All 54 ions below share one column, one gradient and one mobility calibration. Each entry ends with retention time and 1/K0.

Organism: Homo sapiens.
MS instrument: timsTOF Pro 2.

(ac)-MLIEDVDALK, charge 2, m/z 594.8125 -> 1/K0 0.920, RT 97.1 min
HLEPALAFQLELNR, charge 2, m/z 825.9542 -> 1/K0 1.098, RT 76.7 min
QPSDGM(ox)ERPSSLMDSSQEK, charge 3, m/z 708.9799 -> 1/K0 0.930, RT 37.9 min
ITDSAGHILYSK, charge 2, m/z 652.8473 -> 1/K0 1.012, RT 41.4 min
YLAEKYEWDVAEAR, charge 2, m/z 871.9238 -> 1/K0 1.124, RT 60.3 min
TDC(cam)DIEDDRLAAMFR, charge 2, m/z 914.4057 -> 1/K0 1.146, RT 71.2 min
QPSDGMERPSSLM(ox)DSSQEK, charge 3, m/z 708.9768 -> 1/K0 0.942, RT 36.4 min
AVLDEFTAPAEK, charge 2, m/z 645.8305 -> 1/K0 0.957, RT 62.1 min
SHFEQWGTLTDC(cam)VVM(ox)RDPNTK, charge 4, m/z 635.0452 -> 1/K0 0.884, RT 61.7 min
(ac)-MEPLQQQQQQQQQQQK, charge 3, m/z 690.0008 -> 1/K0 0.937, RT 52.1 min
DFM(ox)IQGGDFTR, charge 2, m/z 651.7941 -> 1/K0 0.961, RT 62.6 min
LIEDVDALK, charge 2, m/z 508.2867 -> 1/K0 0.868, RT 70.7 min
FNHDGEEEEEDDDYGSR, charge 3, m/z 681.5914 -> 1/K0 0.891, RT 32.0 min
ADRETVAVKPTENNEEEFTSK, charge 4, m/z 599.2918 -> 1/K0 0.929, RT 40.9 min
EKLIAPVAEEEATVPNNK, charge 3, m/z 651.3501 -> 1/K0 0.891, RT 55.8 min
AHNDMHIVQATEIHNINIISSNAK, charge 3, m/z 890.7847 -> 1/K0 1.136, RT 61.4 min
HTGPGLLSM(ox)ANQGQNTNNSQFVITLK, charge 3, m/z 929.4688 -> 1/K0 1.048, RT 70.9 min
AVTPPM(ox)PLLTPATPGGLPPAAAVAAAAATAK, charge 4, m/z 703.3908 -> 1/K0 1.023, RT 93.2 min
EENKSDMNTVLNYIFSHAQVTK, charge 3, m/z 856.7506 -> 1/K0 1.039, RT 89.2 min
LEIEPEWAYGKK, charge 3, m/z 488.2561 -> 1/K0 0.824, RT 60.4 min
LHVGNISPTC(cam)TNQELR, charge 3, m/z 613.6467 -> 1/K0 0.872, RT 52.0 min
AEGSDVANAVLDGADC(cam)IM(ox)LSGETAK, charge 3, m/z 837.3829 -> 1/K0 1.031, RT 80.8 min
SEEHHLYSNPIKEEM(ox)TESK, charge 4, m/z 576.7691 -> 1/K0 0.894, RT 34.5 min
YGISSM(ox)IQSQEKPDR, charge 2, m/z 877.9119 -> 1/K0 1.129, RT 40.7 min
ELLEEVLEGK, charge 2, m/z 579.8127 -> 1/K0 0.931, RT 76.9 min
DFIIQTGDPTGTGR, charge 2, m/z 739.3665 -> 1/K0 1.046, RT 63.1 min
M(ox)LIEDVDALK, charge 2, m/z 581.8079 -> 1/K0 0.964, RT 62.9 min
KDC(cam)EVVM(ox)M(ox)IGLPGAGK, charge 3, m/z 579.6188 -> 1/K0 0.843, RT 57.1 min
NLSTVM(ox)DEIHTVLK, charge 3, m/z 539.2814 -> 1/K0 0.835, RT 70.4 min
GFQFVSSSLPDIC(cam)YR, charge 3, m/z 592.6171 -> 1/K0 0.877, RT 83.9 min
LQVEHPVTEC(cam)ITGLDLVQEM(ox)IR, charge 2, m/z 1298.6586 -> 1/K0 1.326, RT 80.8 min
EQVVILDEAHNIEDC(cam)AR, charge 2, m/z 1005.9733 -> 1/K0 1.239, RT 66.7 min
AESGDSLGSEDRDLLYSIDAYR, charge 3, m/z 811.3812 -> 1/K0 0.953, RT 78.4 min
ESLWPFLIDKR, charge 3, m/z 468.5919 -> 1/K0 0.803, RT 81.2 min
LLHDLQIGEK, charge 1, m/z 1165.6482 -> 1/K0 1.422, RT 49.9 min
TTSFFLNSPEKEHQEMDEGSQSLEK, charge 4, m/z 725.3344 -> 1/K0 0.973, RT 59.0 min
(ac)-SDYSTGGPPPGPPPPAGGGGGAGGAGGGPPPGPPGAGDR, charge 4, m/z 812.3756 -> 1/K0 1.112, RT 61.6 min
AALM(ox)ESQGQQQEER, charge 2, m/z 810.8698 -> 1/K0 1.028, RT 28.8 min
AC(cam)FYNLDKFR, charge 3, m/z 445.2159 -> 1/K0 0.807, RT 59.1 min
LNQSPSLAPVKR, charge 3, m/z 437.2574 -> 1/K0 0.809, RT 36.0 min
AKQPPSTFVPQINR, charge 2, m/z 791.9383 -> 1/K0 1.051, RT 51.7 min
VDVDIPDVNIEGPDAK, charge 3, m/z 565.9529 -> 1/K0 0.842, RT 75.4 min
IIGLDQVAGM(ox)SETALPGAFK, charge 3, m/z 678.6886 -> 1/K0 0.965, RT 85.2 min
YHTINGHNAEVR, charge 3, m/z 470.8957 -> 1/K0 0.838, RT 32.2 min
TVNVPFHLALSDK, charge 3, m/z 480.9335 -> 1/K0 0.835, RT 69.9 min
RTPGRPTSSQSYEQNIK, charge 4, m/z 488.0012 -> 1/K0 0.842, RT 27.0 min
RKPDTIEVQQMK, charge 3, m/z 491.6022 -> 1/K0 0.845, RT 30.9 min
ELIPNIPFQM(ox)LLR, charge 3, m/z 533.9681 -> 1/K0 0.867, RT 98.9 min
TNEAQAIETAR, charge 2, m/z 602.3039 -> 1/K0 0.936, RT 35.2 min
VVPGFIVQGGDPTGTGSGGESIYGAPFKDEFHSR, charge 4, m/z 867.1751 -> 1/K0 1.080, RT 79.8 min
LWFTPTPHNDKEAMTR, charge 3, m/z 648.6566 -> 1/K0 0.911, RT 55.1 min
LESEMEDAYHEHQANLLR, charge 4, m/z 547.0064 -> 1/K0 0.908, RT 55.4 min
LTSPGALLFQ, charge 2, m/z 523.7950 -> 1/K0 0.876, RT 85.9 min
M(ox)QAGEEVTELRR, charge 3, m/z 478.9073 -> 1/K0 0.811, RT 34.7 min